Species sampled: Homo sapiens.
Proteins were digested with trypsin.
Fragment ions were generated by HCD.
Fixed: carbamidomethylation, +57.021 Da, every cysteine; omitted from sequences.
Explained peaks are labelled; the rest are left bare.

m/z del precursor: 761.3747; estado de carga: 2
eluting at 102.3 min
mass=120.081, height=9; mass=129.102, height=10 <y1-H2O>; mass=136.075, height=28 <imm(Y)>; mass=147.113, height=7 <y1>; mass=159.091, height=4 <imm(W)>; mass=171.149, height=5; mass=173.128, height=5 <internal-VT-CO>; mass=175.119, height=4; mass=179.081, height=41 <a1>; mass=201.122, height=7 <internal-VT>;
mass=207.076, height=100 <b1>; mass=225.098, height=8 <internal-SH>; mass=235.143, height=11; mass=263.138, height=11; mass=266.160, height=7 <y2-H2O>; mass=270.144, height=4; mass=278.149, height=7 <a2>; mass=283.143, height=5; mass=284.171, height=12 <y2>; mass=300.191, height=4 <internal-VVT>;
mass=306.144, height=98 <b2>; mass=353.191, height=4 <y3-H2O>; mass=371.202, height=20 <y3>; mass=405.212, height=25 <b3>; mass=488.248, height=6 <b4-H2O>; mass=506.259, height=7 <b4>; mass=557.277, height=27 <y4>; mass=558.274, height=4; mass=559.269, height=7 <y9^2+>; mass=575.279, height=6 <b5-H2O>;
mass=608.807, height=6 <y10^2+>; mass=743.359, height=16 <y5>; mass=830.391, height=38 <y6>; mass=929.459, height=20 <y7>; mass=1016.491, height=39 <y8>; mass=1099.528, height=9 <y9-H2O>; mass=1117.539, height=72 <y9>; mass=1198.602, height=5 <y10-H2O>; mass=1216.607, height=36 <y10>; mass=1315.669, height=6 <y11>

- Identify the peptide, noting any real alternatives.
  #1 [Carbamyl]-YVVTSVSWWSHK: secure, 99%

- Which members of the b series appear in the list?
  b1, b2, b3 and b4.

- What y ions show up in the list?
  y1, y2, y3, y4, y5, y6, y7, y8, y9, y10 and y11.